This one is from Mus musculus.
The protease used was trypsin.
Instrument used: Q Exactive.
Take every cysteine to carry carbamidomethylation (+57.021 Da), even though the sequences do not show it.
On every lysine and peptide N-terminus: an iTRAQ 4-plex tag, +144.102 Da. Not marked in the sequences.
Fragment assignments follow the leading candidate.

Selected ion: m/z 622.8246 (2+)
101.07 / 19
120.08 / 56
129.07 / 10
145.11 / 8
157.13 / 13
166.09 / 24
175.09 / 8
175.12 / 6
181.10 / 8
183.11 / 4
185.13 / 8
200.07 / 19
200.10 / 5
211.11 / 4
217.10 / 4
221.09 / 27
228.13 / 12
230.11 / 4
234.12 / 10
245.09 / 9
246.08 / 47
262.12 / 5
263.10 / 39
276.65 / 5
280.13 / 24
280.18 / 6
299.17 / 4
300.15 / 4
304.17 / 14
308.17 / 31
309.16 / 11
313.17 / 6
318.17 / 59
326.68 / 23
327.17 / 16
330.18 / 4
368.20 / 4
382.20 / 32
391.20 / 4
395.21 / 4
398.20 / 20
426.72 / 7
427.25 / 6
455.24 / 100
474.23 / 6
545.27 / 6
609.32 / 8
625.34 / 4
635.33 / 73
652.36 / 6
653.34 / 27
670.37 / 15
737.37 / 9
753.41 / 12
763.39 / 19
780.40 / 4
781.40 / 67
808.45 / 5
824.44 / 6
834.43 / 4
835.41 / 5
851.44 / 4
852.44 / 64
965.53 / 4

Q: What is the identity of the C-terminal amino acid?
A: Phenylalanine, written F.

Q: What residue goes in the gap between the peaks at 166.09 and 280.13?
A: The gap amounts to 114.04; the matching residue is asparagine (N) at residue mass 114.04.

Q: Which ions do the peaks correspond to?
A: 166.09 (y1+) | 280.13 (y2+) | 308.17 (b1+) | 455.24 (b2+) | 653.34 (b4+) | 781.40 (b5+) | 852.44 (b6+) | 965.53 (b7+) | 262.12 (y2-H2O+) | 263.10 (y2-NH3+) | 635.33 (b4-H2O+) | 763.39 (b5-H2O+) | 834.43 (b6-H2O+) | 835.41 (b6-NH3+) | 280.18 (a1+) | 427.25 (a2+) | 625.34 (a4+) | 753.41 (a5+) | 824.44 (a6+) | 157.13 (internal AL-CO) | 185.13 (internal AL) | 200.10 (internal QA) | 228.13 (internal LN) | 230.11 (internal TQ) | 299.17 (internal ALN) | 309.16 (internal PTQ-H2O) | 327.17 (internal PTQ) | 398.20 (internal PTQA) | 474.23 (internal FPTQ) | 101.07 (imm(Q)) | 120.08 (imm(F)) | 145.11 (intact tag)

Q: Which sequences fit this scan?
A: YFPTQALNF
Certainty: near certain, 99%

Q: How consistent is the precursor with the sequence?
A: We calculate m/z 622.8252, so the error is -1.0 ppm.

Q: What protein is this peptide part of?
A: ADP/ATP translocase 1 (Slc25a4, P48962), residues 81 to 89; number of other genes with the same peptide: 2.

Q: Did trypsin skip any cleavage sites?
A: There are none.

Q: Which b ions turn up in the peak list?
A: b1, b2, b4, b5, b6 and b7.